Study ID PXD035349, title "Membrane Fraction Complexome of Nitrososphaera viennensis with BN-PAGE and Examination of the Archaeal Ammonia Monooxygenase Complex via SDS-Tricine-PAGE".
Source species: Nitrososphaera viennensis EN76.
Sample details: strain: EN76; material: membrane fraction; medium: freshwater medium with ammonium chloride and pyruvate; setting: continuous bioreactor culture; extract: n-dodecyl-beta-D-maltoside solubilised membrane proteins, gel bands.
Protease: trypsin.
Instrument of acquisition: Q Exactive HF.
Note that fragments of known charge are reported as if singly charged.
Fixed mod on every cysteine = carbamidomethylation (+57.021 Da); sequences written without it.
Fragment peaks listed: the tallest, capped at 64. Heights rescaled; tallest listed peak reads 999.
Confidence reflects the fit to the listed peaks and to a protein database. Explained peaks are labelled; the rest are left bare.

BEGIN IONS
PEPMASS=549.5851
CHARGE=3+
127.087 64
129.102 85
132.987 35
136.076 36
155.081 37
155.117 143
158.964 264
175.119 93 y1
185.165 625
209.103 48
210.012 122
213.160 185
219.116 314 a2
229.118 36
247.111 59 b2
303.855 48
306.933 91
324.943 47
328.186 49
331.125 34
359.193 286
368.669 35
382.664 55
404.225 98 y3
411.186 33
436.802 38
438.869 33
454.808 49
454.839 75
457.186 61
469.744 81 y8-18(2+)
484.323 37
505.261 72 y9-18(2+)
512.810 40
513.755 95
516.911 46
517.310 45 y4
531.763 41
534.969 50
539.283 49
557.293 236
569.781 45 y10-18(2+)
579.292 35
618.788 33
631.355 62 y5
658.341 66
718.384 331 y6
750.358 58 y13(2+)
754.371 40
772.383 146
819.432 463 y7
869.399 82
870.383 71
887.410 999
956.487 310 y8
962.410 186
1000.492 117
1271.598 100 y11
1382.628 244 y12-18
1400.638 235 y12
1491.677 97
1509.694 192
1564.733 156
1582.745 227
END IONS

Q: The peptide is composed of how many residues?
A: Residues: 14.

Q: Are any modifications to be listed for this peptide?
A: Yes, it has oxidation on M1.

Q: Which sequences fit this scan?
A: M[+15.9949]VEDEAHTSNLTQR
Confidence: almost certain, 99%